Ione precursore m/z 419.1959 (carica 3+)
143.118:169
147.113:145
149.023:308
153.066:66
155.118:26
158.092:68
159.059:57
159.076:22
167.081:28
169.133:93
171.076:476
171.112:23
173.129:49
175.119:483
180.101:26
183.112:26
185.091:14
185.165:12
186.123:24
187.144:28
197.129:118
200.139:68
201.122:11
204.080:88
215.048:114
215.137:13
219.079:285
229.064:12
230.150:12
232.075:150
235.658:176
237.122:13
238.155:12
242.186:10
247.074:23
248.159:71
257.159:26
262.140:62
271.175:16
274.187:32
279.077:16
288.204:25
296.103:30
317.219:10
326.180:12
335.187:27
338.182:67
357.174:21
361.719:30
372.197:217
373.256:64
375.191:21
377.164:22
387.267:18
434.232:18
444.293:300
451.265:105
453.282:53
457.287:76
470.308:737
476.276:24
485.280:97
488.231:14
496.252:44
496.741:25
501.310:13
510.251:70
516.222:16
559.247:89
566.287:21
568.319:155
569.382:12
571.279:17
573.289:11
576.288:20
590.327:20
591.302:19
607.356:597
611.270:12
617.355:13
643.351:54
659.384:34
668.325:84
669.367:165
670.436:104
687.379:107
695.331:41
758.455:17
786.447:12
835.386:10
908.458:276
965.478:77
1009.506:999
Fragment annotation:
175.12,y(1) +R
338.18,y(2) +Y
451.27,y(3) +L
566.29,y(4) +D
695.33,y(5) +E
908.46,y(7) +GR
1009.51,y(8) +T
247.07,b(2) +DM
158.09,y(1)-NH3
496.25,y(8)-H2O^2
496.74,y(8)-NH3^2
229.06,b(2)-H2O
219.08,a(2)
Shortlist: {"DMTGREDLYR": "99%"}
Chemical formula: C51H82N16O19S
Calculated monoisotopic mass: 1254.5663 Da
Precursor error: -0.3 ppm
Explained intensity: 29%
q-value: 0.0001
Protein match: Probable coatomer subunit gamma (copg-1, Q22498)
Residues: 108-117
Order not shown by the fragments: D1-M2, G4-R5

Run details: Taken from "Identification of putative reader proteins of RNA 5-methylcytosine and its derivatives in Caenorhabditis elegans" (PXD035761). The sample is from Caenorhabditis elegans. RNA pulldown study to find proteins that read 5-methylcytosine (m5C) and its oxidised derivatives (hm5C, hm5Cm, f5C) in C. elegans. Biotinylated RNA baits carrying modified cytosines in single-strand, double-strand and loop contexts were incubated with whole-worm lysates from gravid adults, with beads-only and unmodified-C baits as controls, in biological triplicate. Conditions of this sample: material: whole worm lysate, RNA bait pulldown; time: gravid adult; medium: NGM plates with E. coli HB101. enzyme=trypsin. Mass spectrometer: Q Exactive. Peaks come from MaxQuant's processed lists, in which most multiply charged fragments are given as 1+.